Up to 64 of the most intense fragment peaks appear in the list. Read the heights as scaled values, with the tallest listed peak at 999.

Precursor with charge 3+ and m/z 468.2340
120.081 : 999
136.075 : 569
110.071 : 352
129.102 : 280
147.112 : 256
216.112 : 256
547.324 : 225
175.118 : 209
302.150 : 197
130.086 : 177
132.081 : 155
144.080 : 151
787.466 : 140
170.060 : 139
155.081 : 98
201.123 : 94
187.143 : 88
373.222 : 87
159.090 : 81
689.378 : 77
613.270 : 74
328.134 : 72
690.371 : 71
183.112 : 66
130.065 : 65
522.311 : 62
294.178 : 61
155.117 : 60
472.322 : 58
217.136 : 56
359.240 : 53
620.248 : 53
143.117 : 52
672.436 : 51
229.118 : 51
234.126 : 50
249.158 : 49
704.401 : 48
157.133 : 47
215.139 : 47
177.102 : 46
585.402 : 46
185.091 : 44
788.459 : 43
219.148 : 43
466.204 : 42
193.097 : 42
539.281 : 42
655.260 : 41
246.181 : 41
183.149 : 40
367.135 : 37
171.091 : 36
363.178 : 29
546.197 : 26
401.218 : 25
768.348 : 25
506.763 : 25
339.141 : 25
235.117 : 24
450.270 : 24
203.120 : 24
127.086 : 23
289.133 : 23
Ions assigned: 110.071 = immonium H; 120.081 = immonium F; 129.102 = y_1-H2O; 130.086 = y_1-NH3; 147.112 = y_1; 159.090 = immonium W; 216.112 = a_1; 246.181 = y_2; 302.150 = int PGF; 363.178 = a_2; 367.135 = int GGDH; 401.218 = int VPGF; 450.270 = y_4; 506.763 = y_10²⁺; 547.324 = y_5; 620.248 = b_5
Proposed peptides:
  [Carbamidomethyl]-WFGGDHVPGFVK (35%)
  WFGGDH[Carbamidomethyl]VPGFVK (30%)
  WFGGD[Carbamidomethyl]HVPGFVK (5%)
These differ only in where the modification sits.

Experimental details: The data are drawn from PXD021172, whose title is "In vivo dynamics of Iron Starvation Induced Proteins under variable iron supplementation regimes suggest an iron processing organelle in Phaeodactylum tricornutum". The sample under study is from Phaeodactylum tricornutum. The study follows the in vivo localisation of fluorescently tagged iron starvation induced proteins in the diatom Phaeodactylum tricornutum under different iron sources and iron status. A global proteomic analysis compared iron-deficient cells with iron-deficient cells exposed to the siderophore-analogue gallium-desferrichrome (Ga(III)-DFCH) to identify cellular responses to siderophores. The sample was digested using trypsin. The instrument was Q Exactive Plus.